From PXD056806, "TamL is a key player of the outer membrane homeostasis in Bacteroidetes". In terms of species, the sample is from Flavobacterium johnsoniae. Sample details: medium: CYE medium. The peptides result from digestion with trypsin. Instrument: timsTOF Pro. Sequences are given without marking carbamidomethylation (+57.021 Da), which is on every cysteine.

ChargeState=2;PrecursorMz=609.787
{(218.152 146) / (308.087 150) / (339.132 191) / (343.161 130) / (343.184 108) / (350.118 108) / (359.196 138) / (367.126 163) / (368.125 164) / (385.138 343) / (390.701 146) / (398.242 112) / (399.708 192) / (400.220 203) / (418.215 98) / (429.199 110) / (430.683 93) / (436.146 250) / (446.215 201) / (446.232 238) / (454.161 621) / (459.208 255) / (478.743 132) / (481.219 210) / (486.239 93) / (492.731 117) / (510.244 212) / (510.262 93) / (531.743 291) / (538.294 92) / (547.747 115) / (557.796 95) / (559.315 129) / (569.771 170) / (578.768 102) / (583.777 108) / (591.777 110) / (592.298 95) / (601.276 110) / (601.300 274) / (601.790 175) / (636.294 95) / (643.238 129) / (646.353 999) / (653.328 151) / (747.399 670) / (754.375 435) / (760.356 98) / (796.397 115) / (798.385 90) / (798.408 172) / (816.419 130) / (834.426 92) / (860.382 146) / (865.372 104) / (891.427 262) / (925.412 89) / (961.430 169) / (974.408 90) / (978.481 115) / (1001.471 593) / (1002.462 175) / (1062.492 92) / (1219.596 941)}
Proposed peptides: {"[Gln->pyro-Glu]-QDGTSTSLNNAK": "99%"}
PTMs: cyclisation to pyroglutamate on the N-terminus; Calculated monoisotopic mass: 1217.5524 Da; Matched intensity: 28%; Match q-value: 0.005; Protein: Outer membrane protein TolC (SAMN05444388_11041, A0A1M5SL23); Residues: 85-96; Organism: Flavobacterium johnsoniae
Fragment ions: 218.152 (y2) | 446.232 (y4) | 559.315 (y5) | 646.353 (y6) | 747.399 (y7) | 834.426 (y8) | 385.138 (b4) | 816.419 (y8-H2O) | 367.126 (b4-H2O) | 454.161 (b5-H2O) | 601.276 (precursor-NH3++)
Likely co-fragmented peptide: SIQHTDYISR, charge 2, m/z 610.31; its peaks: 538.294 (y4) | 653.328 (y5) | 754.375 (y6) | 891.427 (y7)